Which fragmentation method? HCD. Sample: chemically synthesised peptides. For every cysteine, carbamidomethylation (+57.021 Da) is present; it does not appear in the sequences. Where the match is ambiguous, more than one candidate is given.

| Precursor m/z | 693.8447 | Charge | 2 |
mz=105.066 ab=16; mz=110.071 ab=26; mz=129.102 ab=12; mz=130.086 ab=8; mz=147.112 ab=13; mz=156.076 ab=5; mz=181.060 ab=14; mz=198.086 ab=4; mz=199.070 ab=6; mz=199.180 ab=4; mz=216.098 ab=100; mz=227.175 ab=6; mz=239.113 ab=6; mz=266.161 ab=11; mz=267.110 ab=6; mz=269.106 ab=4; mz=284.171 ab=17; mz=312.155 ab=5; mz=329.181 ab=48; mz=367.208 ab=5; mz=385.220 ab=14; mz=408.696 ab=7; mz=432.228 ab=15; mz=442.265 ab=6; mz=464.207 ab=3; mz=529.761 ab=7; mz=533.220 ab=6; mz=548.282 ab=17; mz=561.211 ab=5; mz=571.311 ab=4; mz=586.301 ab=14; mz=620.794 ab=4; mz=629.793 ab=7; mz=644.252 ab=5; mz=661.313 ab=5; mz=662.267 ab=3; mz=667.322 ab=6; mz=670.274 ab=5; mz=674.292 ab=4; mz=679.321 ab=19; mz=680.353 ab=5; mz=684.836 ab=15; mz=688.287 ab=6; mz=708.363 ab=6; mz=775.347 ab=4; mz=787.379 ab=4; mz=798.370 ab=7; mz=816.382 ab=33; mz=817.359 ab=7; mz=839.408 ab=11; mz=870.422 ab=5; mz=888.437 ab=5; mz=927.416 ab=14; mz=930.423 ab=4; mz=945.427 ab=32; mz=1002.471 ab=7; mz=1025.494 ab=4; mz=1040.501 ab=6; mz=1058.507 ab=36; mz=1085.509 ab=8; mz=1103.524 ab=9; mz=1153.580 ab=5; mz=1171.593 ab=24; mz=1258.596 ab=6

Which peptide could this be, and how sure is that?
* SQLLEHMYTHK: 99%

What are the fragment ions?
immonium H 110.071; y1-18 129.102; y1-17 130.086; y1 147.112; b2-18 198.086; b2-17 199.070; int. LL-28 199.180; b2 216.098; int. LL 227.175; int. TH 239.113; y2-18 266.161; int. EH 267.110; int. HM 269.106; y2 284.171; b3-17 312.155; b3 329.181; y3-18 367.208; y3 385.220; y6^2+ 408.696; b4 442.265; y7-18^2+ 464.207; y8^2+ 529.761; int. HMYT 533.220; y4 548.282; int. EHMY 561.211; b5 571.311; y9^2+ 586.301; b10^2+ 620.794; y5-18 661.313; y5 679.321; parent-18^2+ 684.836; b6 708.363; y6-18 798.370; y6 816.382; b7 839.408; y7-18 927.416; y7 945.427; b8 1002.471; y8-18 1040.501; y8 1058.507; b9-18 1085.509; b9 1103.524; y9-18 1153.580; y9 1171.593